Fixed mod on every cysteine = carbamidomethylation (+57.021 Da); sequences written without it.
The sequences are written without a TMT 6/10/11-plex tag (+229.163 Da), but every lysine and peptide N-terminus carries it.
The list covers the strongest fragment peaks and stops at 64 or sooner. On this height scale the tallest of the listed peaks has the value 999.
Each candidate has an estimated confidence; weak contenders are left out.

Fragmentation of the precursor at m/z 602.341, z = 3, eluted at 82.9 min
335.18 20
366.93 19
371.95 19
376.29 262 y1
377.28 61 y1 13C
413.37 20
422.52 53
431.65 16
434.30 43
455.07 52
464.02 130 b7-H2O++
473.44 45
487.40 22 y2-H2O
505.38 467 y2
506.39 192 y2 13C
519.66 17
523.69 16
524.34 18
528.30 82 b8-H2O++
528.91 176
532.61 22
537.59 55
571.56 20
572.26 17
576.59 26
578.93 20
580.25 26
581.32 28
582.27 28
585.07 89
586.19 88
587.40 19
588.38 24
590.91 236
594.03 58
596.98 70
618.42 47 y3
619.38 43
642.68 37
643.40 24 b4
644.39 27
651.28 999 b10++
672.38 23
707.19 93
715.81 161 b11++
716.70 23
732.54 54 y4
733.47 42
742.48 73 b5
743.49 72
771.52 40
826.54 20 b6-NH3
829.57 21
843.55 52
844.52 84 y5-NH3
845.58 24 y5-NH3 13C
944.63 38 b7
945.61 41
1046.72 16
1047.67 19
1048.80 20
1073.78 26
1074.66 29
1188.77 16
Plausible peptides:
* GLENVTTENLEK: 0.99
Share of listed intensity explained: 58%; Backbone bonds with an ion: 7 of 11; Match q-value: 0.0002; Source protein: Jerky protein homolog-like (JRKL, Q9Y4A0); Residues: 419-430; Neutral mass: 1804.001 Da; Order taken from the database: G1-N4

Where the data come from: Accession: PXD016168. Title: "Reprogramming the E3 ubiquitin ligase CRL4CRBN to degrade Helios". Sample organism: Homo sapiens. Sample conditions: run type: fraction series; strain: Jurkat; material: cells; health: T-cell acute lymphoblastic leukemia cell line; time: 4 hours; tmt channels: vehicle (DMSO) x3, ALV1 1 µM, ALV2 1 µM; fraction: 17. Enzymatic digestion was performed using trypsin. The fragmentation method was CID, and the measurements were made on Orbitrap Fusion Lumos. Fragments were measured at unit resolution, so match them within 0.5 m/z.